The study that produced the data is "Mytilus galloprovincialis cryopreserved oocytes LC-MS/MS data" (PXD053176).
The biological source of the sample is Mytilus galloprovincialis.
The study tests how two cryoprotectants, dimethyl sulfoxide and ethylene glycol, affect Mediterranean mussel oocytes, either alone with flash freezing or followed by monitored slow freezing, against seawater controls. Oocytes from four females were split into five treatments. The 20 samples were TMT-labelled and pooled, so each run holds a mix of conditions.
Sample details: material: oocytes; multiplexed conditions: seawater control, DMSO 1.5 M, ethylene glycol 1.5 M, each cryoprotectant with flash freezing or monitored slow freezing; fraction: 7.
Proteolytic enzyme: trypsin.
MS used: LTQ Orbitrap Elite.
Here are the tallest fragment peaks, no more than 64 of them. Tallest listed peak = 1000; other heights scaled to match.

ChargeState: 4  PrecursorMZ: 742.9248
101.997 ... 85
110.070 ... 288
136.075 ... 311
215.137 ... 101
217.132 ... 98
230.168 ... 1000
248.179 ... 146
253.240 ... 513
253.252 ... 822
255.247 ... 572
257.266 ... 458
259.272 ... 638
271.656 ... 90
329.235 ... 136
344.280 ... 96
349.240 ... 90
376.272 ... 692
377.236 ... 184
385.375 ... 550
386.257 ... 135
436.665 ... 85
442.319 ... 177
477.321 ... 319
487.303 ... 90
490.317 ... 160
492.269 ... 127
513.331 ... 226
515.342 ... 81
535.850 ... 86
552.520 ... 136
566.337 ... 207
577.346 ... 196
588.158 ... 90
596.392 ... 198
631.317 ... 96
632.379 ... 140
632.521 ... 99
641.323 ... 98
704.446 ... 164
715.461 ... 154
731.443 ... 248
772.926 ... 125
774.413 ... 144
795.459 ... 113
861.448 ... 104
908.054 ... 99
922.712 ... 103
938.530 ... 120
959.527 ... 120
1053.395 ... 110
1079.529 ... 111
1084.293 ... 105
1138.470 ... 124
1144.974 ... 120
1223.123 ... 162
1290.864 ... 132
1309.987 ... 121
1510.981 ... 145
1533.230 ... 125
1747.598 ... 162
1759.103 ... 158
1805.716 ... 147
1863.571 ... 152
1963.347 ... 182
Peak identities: [(376.27, "y1"), (477.32, "y2"), (704.45, "y4"), (938.53, "y6"), (515.34, "b3"), (774.41, "b6"), (566.34, "b7++"), (795.46, "b11++"), (959.53, "b14++"), (136.08, "Imm-Y"), (230.17, "tag ion")]
Top hit: (+229.16)-ALTSGDK(+229.16)PFITAQELYANLTK(+229.16) - strong, 90%
Bonds covered: 9 of 20 | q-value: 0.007 | Protein's organism: Mytilus galloprovincialis | Precursor neutral mass: 2967.670 Da